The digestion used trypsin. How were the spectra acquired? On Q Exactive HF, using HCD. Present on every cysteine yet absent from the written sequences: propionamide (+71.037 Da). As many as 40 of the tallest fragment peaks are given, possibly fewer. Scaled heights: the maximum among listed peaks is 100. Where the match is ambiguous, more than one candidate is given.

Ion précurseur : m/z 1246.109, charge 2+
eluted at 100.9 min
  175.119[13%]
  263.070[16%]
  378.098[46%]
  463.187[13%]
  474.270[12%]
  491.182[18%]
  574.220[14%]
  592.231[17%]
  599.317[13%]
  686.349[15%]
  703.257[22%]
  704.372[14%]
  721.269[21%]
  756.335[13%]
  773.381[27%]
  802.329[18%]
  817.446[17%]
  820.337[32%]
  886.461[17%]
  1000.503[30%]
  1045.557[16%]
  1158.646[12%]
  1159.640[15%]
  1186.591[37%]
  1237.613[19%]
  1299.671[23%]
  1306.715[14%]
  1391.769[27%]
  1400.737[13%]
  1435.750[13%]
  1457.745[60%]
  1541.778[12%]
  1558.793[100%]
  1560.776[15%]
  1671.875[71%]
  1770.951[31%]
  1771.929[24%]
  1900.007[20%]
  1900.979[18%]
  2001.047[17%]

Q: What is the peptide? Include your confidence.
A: DM[+15.9949]DLTEVITGTLWNLSSHDSIK
ID confidence: 0.99

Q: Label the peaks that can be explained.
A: 263.070 (b2), 378.098 (b3), 463.187 (a4), 491.182 (b4), 574.220 (b5-H2O), 592.231 (b5), 599.317 (y5), 686.349 (y6), 703.257 (b6-H2O), 721.269 (b6), 773.381 (y7), 802.329 (b7-H2O), 820.337 (b7), 886.461 (y8), 1000.503 (y9), 1186.591 (y10), 1299.671 (y11), 1457.745 (y13), 1541.778 (y14-NH3), 1558.793 (y14), 1671.875 (y15), 1770.951 (y16), 2001.047 (y18)

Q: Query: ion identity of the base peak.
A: The annotation at m/z 1558.793 is y14, which stands for the last 14 residues (TGTLWNLSSHDSIK), charge 1+.

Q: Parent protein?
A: Catenin delta-1 (CTNND1, O60716), residues 465 to 486.

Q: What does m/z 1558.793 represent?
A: The m/z 1558.793 peak is y14, meaning the last 14 residues (TGTLWNLSSHDSIK), charge 1+.

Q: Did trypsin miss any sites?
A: No site was missed.